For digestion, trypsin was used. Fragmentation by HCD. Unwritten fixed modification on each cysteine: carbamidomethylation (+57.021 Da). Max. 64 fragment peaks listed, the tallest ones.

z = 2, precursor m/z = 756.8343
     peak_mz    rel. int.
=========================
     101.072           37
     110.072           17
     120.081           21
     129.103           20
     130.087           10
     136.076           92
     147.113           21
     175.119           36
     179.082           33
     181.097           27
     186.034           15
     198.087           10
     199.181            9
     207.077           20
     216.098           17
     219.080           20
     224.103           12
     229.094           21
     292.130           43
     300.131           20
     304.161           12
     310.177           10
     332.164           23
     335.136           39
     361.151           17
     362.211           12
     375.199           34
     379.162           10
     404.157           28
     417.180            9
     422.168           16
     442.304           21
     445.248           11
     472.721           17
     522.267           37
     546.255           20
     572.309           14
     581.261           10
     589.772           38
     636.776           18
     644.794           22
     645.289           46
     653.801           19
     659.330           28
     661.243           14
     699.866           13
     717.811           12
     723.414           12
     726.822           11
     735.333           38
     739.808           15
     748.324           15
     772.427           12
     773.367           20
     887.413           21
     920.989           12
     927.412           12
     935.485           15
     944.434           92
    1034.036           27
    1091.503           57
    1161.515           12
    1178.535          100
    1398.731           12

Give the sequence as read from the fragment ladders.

Converting the precursor at m/z 756.8343 (2+) to neutral mass gives 1511.654 Da.

The y series goes from the C-terminus, and its starting value is water plus a proton (19.018):
y1 175.119: +156.101 = R
y2 304.161: +129.042 = E
y3 375.199: +71.038 = A
y4 522.267: +147.068 = F
y5 659.330: +137.063 = H
y6 773.367: +114.037 = N
y7 887.413: +114.046 = N
y8 944.434: +57.021 = G
y9 1091.503: +147.069 = F
y10 1178.535: +87.032 = S
Between the last y ion and the whole peptide (MH+): 334.13 = a gap of unknown composition

b ladder, read from the N-terminal end, beginning with a proton (1.007):
b1 207.077: +206.070 = Y with the terminal +43.01
b2 335.136: +128.059 = Q
b3 422.168: +87.032 = S

Match: [Carbamyl]-YQSFGNNHFAER, calculated mass 1511.654 Da.

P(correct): 99%
Assigned peaks:
101.072 → immonium Q
110.072 → immonium H
120.081 → immonium F
136.076 → immonium Y
175.119 → y1
179.082 → a1
198.087 → internal QS-H2O
207.077 → b1
216.098 → internal QS
229.094 → internal NN
292.130 → internal SFG
304.161 → y2
335.136 → b2
375.199 → y3
404.157 → b3-H2O
422.168 → b3
472.721 → y8²⁺
522.267 → y4
546.255 → y9²⁺
581.261 → y10-NH3²⁺
589.772 → y10²⁺
644.794 → y11-H2O²⁺
645.289 → y11-NH3²⁺
653.801 → y11²⁺
659.330 → y5
748.324 → prec-NH3²⁺
773.367 → y6
887.413 → y7
927.412 → y8-NH3
944.434 → y8
1091.503 → y9
1161.515 → y10-NH3
1178.535 → y10